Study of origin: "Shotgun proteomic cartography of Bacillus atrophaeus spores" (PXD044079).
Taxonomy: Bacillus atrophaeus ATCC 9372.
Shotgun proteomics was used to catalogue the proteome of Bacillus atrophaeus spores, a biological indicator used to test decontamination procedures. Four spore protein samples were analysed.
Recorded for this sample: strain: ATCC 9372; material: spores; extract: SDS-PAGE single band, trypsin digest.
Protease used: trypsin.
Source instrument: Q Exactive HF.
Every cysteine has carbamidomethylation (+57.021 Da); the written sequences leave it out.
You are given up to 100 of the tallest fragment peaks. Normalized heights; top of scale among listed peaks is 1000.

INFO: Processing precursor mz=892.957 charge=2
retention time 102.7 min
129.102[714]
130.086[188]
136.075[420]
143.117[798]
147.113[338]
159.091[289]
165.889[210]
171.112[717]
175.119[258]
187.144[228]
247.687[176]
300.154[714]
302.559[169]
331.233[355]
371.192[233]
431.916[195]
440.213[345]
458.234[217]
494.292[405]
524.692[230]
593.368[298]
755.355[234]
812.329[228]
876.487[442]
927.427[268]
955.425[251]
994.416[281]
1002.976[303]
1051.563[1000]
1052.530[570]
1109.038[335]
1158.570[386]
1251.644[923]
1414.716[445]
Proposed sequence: GLEAYSLTDNGAVYAIK (confidence 0.99)
Modifications: none
Matched intensity: 50%
Bonds covered: 8 of 16
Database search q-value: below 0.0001
From protein: Serine protein kinase (BATR1942_02085, A0ABM5LUF4)
Location: 118-134
Organism: Bacillus atrophaeus
Measured neutral mass: 1783.899 Da
Order not fixed by the main ion series: G1-L2, S6-A12, A15-I16
Peak annotations:
1251.644,y12
143.117,a2
171.112,b2
129.102,y1-H2O
300.154,b3
1414.716,y13
136.075,imm(Y)
494.292,y4
331.233,y3
147.113,y1
593.368,y5
371.192,b4
130.086,y1-NH3